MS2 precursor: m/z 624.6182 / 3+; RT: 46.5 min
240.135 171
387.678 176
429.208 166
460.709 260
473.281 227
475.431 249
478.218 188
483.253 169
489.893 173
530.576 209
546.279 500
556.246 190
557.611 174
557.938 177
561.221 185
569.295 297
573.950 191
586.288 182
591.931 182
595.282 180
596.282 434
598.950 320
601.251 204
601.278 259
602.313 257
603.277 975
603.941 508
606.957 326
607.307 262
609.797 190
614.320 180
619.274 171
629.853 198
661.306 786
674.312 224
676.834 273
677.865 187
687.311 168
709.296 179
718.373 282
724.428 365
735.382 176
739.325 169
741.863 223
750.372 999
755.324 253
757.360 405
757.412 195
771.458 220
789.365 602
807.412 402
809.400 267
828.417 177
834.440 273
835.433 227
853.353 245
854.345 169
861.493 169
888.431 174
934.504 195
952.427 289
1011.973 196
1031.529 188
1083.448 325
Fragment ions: 546.279: y4, 661.306: y5, 789.365: y6, 460.709: y7++, 853.353: b7, 952.427: b8, 603.277: parent-CH4SO+++
Best candidate: [Gln->pyro-Glu]-QQTHM[Oxidation]LDVMQDHFSR
Conf.: fairly high
Modified residues: cyclisation to pyroglutamate on the N-terminus and oxidation on M5 | Formula: C78H118N24O26S2 | Calculated mass: 1870.8091 Da | Error: +12.7 ppm | Matched intensity: 21% | Bond coverage: 5 of 14 | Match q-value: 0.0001 | Protein's organism: Homo sapiens | Residues the ladder does not order: Q1-D7, H12-R15

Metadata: Taxonomy: Homo sapiens. Sample details: material: cerebral cortex; clinical group: Alzheimer disease; extract: sarkosyl-insoluble fraction. Peptides were produced with trypsin as the protease. Acquired on timsTOF Pro.